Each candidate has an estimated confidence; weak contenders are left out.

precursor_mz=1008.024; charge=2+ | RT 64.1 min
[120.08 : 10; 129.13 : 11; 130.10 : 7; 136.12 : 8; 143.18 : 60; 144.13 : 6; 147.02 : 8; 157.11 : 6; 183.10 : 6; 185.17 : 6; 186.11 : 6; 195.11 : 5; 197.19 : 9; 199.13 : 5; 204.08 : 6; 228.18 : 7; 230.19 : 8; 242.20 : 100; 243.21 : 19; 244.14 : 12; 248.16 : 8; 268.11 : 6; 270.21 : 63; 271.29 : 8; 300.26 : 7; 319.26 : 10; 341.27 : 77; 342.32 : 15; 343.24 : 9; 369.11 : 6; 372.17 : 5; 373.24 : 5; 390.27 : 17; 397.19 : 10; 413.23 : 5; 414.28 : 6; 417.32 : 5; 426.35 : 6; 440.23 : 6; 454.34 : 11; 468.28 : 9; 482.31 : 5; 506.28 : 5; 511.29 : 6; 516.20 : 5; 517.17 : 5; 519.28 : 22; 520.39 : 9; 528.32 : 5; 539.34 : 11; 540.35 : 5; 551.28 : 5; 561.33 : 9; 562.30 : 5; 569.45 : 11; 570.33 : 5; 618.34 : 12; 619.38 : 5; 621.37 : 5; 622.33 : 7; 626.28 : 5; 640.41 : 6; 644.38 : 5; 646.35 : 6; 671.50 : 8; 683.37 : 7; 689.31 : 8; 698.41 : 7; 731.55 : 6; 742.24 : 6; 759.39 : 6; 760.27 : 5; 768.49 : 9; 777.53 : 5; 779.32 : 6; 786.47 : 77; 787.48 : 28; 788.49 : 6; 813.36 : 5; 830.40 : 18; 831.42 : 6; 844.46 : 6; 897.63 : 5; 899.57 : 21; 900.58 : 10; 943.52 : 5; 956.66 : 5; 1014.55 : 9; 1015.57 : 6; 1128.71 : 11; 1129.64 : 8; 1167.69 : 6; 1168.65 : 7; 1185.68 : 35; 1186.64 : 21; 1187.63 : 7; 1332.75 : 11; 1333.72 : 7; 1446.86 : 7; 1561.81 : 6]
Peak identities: 242.20 = a2+; 341.27 = b3+; 786.47 = y8+; 270.21 = b2+; 143.18 = a1+; 1185.68 = y12+; 787.48 = y8+ 13C; 519.28 = y5+; 1186.64 = y12+ 13C; 899.57 = y9+; 830.40 = b7+; 390.27 = y4+; 618.34 = y6+; 1128.71 = y11+; 569.45 = b5+; 454.34 = b4+; 129.13 = y1-H2O+; 1332.75 = y13+; 319.26 = y3+; 900.58 = y9+ 13C; 120.08 = immonium F; 1014.55 = y10+; 768.49 = y8-H2O+; 520.39 = y5+ 13C; 671.50 = y7-H2O+; 248.16 = y2+; 230.19 = y2-H2O+; 147.02 = y1+; 1129.64 = y11+ 13C; 689.31 = y7+; 683.37 = b6+; 1446.86 = y14+; 1333.72 = y13+ 13C; 1168.65 = y12-NH3+; 1015.57 = y10+ 13C; 831.42 = b7+ 13C; 1167.69 = y12-H2O+; 1561.81 = y15+; 426.35 = a4+; 570.33 = b5+ 13C; 373.24 = y4-NH3+; 813.36 = b7-NH3+; 619.38 = y6+ 13C; 372.17 = y4-H2O+; 551.28 = b5-H2O+
Leading candidate: [+57.0215]-LVAIDNFGNDLPAVEAATK
Certainty: 70%
Neutral mass: 2014.033 Da

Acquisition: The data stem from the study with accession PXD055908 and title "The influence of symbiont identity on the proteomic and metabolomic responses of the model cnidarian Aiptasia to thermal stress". Sample species: Exaiptasia diaphana. Experimental condition: material: host tissue fraction (symbionts removed). Proteins were digested with trypsin. MS2 spectra: HCD, acquired on Orbitrap Fusion Lumos. Low-resolution MS/MS; allow 0.5 m/z on fragment masses.